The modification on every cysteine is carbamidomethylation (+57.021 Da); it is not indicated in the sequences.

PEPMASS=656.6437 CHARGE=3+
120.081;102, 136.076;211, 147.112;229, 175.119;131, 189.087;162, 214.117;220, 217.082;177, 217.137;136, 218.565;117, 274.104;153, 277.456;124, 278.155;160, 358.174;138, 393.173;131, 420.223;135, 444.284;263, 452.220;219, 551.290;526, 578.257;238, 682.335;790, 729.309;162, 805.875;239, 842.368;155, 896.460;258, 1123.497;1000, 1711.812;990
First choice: AGQTEDRDAQTLMVSSMK (confidence 90%)
PTMs: none
Matched intensity: 53%
Bonds covered: 8 of 17
From protein: Talin-1 isoform X1 (LOC113499982, A0A7E5W6Y1)
Species: Trichoplusia ni
Cleavage: one end was not made by the enzyme
Explained peaks:
120.081;102 "unknown", 136.076;211 "unknown", 147.112;229 "y1", 175.119;131 "unknown", 189.087;162 "unknown", 214.117;220 "unknown", 217.082;177 "unknown", 217.137;136 "unknown", 218.565;117 "unknown", 274.104;153 "unknown", 277.456;124 "unknown", 278.155;160 "y2", 358.174;138 "b4", 393.173;131 "unknown", 420.223;135 "unknown", 444.284;263 "unknown", 452.220;219 "y4", 551.290;526 "y5", 578.257;238 "b11-H2O++", 682.335;790 "y6", 729.309;162 "unknown", 805.875;239 "y14++", 842.368;155 "unknown", 896.460;258 "y8", 1123.497;1000 "unknown", 1711.812;990 "y15"

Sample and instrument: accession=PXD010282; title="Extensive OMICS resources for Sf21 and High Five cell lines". The study covers Spodoptera frugiperda and Trichoplusia ni. The sample: strain: High Five; material: cells; extract: tryptic peptides, high pH reversed-phase prefractionated; method: MaxQuant Andromeda peak list, HCD FTMS. Protease for the digest: trypsin. Processing: isotope clusters collapsed and converted to charge 1; other peaks left as measured.